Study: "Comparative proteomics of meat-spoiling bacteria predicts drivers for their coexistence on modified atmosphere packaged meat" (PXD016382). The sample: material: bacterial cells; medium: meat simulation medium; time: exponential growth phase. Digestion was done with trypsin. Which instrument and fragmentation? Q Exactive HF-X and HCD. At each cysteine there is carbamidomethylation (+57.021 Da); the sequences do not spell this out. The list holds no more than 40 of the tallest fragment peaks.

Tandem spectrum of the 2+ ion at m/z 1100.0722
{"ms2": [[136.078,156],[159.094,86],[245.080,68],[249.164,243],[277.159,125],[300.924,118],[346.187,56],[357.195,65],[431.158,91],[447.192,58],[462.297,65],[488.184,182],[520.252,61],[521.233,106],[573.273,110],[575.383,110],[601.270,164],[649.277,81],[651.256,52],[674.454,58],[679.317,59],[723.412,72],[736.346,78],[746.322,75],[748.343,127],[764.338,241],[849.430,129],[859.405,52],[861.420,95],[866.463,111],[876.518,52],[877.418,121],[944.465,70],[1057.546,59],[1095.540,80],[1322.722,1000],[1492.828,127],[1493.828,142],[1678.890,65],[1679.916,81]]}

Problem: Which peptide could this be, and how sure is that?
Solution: {"YIN(deam)EWGIPAYDAMVLTLTK": "probable"}

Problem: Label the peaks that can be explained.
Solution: 462.30 y4 | 575.38 y5 | 674.45 y6 | 876.52 y8 | 1322.72 y12 | 1492.83 y14 | 1678.89 y15 | 277.16 b2 | 521.23 b4 | 764.34 b6 | 877.42 b7 | 746.32 b6-H2O | 859.41 b7-H2O | 249.16 a2 | 849.43 a7 | 245.08 int N(deam)E | 357.20 int WGI | 447.19 int PAYD | 488.18 int N(deam)EWG | 649.28 int PAYDAM | 136.08 imm(Y) | 159.09 imm(W) | 1493.83 y14 iso1

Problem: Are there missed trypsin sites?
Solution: The peptide contains none.

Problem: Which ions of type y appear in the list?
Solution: y4, y5, y6, y8, y12, y14 and y15.

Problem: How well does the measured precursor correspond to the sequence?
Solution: Computed m/z 1100.0557, giving +15.0 ppm error.

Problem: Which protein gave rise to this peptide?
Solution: Aspartyl/glutamyl-tRNA(Asn/Gln) amidotransferase subunit B (gatB, A0A1D2LXJ6, Brochothrix thermosphacta), residues 304 to 322.